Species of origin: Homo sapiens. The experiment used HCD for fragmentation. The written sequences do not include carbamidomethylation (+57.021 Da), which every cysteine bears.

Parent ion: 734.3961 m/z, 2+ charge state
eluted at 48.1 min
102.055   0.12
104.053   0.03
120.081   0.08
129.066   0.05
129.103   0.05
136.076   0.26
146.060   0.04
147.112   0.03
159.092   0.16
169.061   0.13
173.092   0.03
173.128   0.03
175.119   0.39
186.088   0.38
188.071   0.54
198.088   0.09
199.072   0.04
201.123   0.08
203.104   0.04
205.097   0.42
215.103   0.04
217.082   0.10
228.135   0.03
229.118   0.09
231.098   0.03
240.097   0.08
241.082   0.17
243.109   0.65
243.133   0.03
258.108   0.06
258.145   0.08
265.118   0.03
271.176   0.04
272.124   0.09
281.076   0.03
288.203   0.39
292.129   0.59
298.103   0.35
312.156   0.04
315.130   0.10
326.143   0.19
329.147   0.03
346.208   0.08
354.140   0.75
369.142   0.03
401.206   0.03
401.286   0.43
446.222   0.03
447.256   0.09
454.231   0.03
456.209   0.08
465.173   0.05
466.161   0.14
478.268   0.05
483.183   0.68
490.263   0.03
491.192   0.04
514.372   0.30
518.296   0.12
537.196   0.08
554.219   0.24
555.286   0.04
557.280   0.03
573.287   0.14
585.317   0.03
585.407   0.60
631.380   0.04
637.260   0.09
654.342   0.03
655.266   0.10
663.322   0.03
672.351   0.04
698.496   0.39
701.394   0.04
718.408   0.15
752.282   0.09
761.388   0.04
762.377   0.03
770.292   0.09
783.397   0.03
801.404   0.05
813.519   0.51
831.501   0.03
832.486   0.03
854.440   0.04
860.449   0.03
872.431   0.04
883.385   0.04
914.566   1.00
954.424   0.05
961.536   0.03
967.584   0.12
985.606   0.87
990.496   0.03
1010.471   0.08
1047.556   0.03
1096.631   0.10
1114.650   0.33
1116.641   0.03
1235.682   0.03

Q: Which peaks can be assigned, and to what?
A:
  102.055 immonium E
  169.061 b2
  173.092 AT internal
  175.119 y1
  186.088 GQ internal
  198.088 a3
  199.072 TD-H2O internal
  201.123 DI-CO internal
  217.082 TD internal
  229.118 DI internal
  240.097 QE-H2O internal
  243.109 GGQ internal
  258.108 QE internal
  271.176 y2-NH3
  288.203 y2
  315.130 GQE internal
  326.143 a4
  329.147 QEA internal
  354.140 b4
  401.206 ATDI internal
  401.286 y3
  465.173 b5-H2O
  466.161 b5-NH3
  483.183 b5
  514.372 y4
  537.196 b6-NH3
  554.219 b6
  585.407 y5
  637.260 b7-H2O
  655.266 b7
  698.496 y6
  752.282 b8-H2O
  770.292 b8
  813.519 y7
  883.385 b9
  914.566 y8
  954.424 b10
  967.584 y9-H2O
  985.606 y9
  1096.631 y10-H2O
  1114.650 y10

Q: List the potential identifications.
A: (pyro)-QGGQEATDIALLLR
Conf.: near certain, 99%

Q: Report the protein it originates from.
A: Dynactin subunit 1 (DCTN1, Q14203), residues 772 to 785.